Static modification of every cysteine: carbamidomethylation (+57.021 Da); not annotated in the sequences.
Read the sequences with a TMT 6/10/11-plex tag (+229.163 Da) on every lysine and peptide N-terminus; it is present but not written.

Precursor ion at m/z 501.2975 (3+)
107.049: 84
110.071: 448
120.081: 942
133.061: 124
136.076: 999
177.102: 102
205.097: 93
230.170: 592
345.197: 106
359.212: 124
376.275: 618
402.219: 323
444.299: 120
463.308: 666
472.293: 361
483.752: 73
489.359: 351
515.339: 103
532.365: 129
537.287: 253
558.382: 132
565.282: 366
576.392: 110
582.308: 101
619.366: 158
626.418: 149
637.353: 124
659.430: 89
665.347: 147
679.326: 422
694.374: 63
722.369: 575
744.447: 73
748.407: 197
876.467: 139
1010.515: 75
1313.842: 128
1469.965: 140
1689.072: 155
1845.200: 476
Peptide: EIFEQHLK [confident, 99%]
PTMs: only the fixed ones | Molecular formula: C64[13C]8H114N14[15N]2O18 | Monoisotopic mass: 1500.8706 Da | Error: +0.0 ppm | Matched intensity: 40% | Bonds covered: 7 of 7 | From protein: Mitochondrial inner membrane m-AAA protease component paraplegin (SPG7, Q9UQ90) | Residues whose order the peaks leave open: none
Fragment ions: Imm-F (120.081), y1 (376.275), intact tag (230.170), Imm-H (110.071), b2 (472.293), y2 (489.359), b4 (748.407), b3 (619.366), y3 (626.418), b5 (876.467), b1 (359.212), a2 (444.299)

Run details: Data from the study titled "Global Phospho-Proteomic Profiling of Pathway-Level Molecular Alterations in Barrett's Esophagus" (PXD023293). Origin (species): Homo sapiens. Digestion protease: trypsin. Measured on Q Exactive HF-X. Charge deconvolution was applied to those fragments whose charge was readable.